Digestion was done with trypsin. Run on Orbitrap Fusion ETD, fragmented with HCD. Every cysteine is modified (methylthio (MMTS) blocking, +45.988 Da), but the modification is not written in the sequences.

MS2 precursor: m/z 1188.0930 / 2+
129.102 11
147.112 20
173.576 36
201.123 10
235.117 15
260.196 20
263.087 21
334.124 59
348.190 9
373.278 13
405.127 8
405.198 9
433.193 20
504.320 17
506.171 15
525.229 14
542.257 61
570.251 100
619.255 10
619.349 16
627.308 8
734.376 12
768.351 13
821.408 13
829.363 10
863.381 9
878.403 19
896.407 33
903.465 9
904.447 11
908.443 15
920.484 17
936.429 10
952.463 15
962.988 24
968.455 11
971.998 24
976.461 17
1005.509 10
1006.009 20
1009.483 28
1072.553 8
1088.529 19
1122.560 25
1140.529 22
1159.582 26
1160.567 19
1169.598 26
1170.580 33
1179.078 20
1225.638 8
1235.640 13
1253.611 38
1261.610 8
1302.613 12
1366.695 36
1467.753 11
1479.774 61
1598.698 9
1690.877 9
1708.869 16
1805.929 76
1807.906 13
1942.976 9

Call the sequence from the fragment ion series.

Precursor m/z 1188.0930, charge 2+, neutral mass 2374.171 Da.

y ladder (C-terminus first), start = water + proton (19.018):
y1 147.112: +128.094 = K
y2 260.196: +113.084 = L/I
y3 373.278: +113.082 = L/I
y4 504.320: +131.042 = M
y5 619.349: +115.029 = D
y6 734.376: +115.027 = D
y7 821.408: +87.032 = S
y8 908.443: +87.035 = S
y9 1009.483: +101.040 = T
y10 1122.560: +113.077 = L/I
y11 1235.640: +113.080 = L/I
y13 1479.774: +244.134 = perhaps F + P, or L/I + M (order unknown)
y15 1708.869: +229.095 = perhaps Q + T (order unknown)
y16 1805.929: +97.060 = P
y17 1942.976: +137.047 = H
MH+ exceeds the last y ion by 432.20, corresponding to a gap that this step does not resolve

Stepping through the b ions from the N-terminus, beginning from a proton (1.007):
b2 263.087: +262.080 = perhaps C(+45.99) + L/I, or D + F, or D + M(+15.99), or M + M (order unknown)
b3 334.124: +71.037 = A
b4 433.193: +99.069 = V
b5 570.251: +137.058 = H
b7 768.351: +198.100 = perhaps P + T (order unknown)
b8 896.407: +128.056 = Q
b10 1140.529: +244.122 = perhaps F + P, or L/I + M (order unknown)
b11 1253.611: +113.082 = L/I
b12 1366.695: +113.084 = L/I
b13 1467.753: +101.058 = T

The complement of y 1708.869 lies 101.03 from b 768.351: T

Reading, N- to C-terminus: {262.080}AVHPTQ{244.122}LLTSSDDMLLK (unresolved stretches are given as masses). L stands for leucine or isoleucine, which have the same mass.

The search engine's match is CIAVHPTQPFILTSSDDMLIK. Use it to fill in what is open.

C[Methylthio]I accounts for the 262.080 gap (calc. 262.081).
PF accounts for the 244.122 gap (calc. 244.121).
Whole peptide: calculated 2374.173 Da, measured 2374.171.

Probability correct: 0.99
Annotated peaks:
y1-H2O: 129.102
y1: 147.112
internal HP: 235.117
y2: 260.196
b2: 263.087
b3: 334.124
y3: 373.278
a4: 405.198
b4: 433.193
y4: 504.320
a5: 542.257
b5: 570.251
y5: 619.349
b11++: 627.308
y6: 734.376
b7: 768.351
y7: 821.408
b8-H2O: 878.403
b8: 896.407
y16++: 903.465
y8: 908.443
b17++: 936.429
y17-H2O++: 962.988
y17++: 971.998
y9: 1009.483
y10: 1122.560
b10: 1140.529
parent-H2O++: 1179.078
y11: 1235.640
b11: 1253.611
b12: 1366.695
b13: 1467.753
y13: 1479.774
y15-H2O: 1690.877
y15: 1708.869
y16: 1805.929
y17: 1942.976